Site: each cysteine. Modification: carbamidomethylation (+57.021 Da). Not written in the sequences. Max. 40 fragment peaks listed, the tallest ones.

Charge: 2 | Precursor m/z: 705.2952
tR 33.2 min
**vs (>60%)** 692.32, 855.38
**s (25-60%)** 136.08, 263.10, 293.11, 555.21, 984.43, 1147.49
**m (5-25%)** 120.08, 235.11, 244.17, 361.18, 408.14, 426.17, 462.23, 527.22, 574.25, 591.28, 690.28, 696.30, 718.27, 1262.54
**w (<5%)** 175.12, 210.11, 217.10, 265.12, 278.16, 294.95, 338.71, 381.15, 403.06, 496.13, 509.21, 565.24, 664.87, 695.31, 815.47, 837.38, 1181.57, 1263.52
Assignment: FDYEYTETGER (prob. 0.99)
Monoisotopic mass: 1408.5783 Da | Precursor mass error: -1.7 ppm | Intensity explained: 90% | Bond coverage: 8 of 10 | From protein: Mitogen-activated protein kinase kinase kinase 6 (MAP3K6, O95382) | Position in protein: 641-651 | Observed mass: 1408.576 Da | Residues whose order the peaks leave open: F1-D2, G9-E10
Peak annotations: y1 = 175.12; y3 = 361.18; y4 = 462.23; y5 = 591.28; y6 = 692.32; y7 = 855.38; y8 = 984.43; y9 = 1147.49; y9++ = 574.25; b2 = 263.10; b3 = 426.17; b4 = 555.21; b5 = 718.27; y7-H2O = 837.38; y9-H2O++ = 565.24; a2 = 235.11; a4 = 527.22; a5 = 690.28; prec-H2O++ = 696.30; int(YT) = 265.12; int(YE) = 293.11; int(DYE) = 408.14; F immonium = 120.08; Y immonium = 136.08

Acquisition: Taxon: Homo sapiens. MS/MS fragmentation: HCD.